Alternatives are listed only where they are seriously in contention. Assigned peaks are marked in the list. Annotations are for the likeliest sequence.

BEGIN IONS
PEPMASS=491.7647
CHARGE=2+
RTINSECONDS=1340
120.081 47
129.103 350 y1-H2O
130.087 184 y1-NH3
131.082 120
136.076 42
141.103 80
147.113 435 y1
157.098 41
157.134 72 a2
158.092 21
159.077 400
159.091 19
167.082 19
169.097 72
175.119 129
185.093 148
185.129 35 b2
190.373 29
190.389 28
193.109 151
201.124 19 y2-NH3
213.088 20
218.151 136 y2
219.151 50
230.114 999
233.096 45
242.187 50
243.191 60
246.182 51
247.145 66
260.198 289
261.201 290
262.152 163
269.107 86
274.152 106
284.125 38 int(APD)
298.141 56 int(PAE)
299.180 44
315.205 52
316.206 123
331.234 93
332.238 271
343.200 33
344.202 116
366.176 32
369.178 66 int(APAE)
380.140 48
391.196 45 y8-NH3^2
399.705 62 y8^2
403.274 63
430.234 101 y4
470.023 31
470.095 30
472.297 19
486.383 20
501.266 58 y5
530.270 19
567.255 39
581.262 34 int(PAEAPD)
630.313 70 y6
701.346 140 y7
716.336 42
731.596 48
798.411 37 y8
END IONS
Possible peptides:
1. IAPAEAPDAK, 99%
Modified residues: none; Formula: C43H71N11O15; Calculated monoisotopic mass: 981.5131 Da; Matched intensity: 29%; Bond coverage: 7 of 9; Protein match: Insulin-like growth factor 2 mRNA-binding protein 3 (IGF2BP3, O00425); Residues: 441-450

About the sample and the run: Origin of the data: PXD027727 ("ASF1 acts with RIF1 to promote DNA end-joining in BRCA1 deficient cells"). This sample is of Homo sapiens origin. Streptavidin then S-protein tandem affinity purification from NETN lysates; SDS-PAGE, Coomassie bands excised, in-gel trypsin digestion; nano RP-HPLC 5-35% acetonitrile gradient; Q Exactive HF positive mode DDA; Mascot search. Sample conditions: strain: HEK293T; material: cells; genotype: SFB tag knock-in at endogenous RIF1 N-terminus; treatment: bait: SFB-RIF1; extract: soluble fraction, tandem affinity purification. Proteins were digested with trypsin. Measured on Q Exactive HF (HCD).